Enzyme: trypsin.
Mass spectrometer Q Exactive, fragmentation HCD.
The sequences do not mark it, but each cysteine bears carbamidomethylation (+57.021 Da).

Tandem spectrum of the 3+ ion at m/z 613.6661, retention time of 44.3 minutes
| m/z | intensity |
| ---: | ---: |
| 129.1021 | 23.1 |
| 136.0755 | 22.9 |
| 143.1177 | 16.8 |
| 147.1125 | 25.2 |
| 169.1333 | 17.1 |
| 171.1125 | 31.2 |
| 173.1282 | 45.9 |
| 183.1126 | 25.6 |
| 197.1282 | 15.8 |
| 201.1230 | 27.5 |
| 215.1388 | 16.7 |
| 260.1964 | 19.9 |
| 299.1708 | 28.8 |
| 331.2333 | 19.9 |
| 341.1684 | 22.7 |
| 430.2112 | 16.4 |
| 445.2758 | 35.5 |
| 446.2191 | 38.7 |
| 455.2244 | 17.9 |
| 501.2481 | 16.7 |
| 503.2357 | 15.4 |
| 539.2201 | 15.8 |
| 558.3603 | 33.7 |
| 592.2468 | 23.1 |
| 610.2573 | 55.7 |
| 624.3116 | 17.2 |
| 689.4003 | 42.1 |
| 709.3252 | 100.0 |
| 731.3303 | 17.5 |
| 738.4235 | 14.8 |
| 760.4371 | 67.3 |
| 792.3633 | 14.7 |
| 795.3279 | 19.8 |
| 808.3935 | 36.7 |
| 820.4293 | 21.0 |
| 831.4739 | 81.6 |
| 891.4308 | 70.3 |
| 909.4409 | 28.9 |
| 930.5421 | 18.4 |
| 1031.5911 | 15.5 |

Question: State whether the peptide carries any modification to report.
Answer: No reportable modification.

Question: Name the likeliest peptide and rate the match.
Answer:
1. DQHGTAVVTVAAMINALK - firm

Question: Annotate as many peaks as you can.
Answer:
y(1) 147.1125
y(2) 260.1964
y(3) 331.2333
y(4) 445.2758
y(5) 558.3603
y(6) 689.4003
y(7) 760.4371
y(8) 831.4739
y(9) 930.5421
y(10) 1031.5911
b(5) 539.2201
b(6) 610.2573
b(7) 709.3252
b(8) 808.3935
b(9) 909.4409
b(9) 2+ 455.2244
y(1)-H2O 129.1021
b(6)-H2O 592.2468
b(9)-H2O 891.4308
b(9)-H2O 2+ 446.2191
AV-CO internal 143.1177
AV internal 171.1125
VT-CO internal 173.1282
VT-H2O internal 183.1126
VT internal 201.1230
INA internal 299.1708
AMIN internal 430.2112

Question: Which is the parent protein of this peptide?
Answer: Malic protein NAD-binding protein (Cthe_0344, A3DCA3, Acetivibrio thermocellus), residues 159 to 176.

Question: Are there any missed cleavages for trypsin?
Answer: None.

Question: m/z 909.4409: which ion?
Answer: mz=909.4409; ion=b(9); description=the first 9 residues (DQHGTAVVT), charge 1+

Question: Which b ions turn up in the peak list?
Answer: b5, b6, b7, b8 and b9.